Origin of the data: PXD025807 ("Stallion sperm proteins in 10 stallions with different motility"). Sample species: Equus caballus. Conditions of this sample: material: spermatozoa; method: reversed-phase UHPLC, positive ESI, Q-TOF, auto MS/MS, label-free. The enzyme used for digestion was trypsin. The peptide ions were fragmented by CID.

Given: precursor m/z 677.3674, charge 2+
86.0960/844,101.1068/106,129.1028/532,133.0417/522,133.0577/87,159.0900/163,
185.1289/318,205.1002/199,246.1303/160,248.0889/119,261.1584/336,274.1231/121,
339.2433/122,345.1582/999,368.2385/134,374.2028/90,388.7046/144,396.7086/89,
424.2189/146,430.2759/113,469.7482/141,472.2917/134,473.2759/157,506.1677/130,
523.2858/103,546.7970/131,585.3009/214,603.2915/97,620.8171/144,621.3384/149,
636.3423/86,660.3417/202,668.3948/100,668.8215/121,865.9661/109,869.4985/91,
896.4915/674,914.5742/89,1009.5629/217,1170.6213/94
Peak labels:
* 86.0960 = immonium L/I
* 101.1068 = immonium K
* 133.0417 = immonium C(cam)
* 185.1289 = b2
* 261.1584 = y2
* 274.1231 = int. C[Carbamidomethyl]L
* 345.1582 = b3
* 424.2189 = y3
* 473.2759 = int. PYIV
* 523.2858 = y4
* 585.3009 = y9^2
* 620.8171 = y10^2
* 896.4915 = y7
* 1009.5629 = y8
Assignment: IAC[Carbamidomethyl]LPYIVYKN (very strong, 99%)
Modifications: carbamidomethylation on C3; Calculated mass: 1352.7162 Da; Error: +3.0 ppm; Cleavages seen: 7 of 10; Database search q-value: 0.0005; Protein match: Insulin like 6 (INSL6, A0A9L0TE83); Precursor neutral mass: 1352.720 Da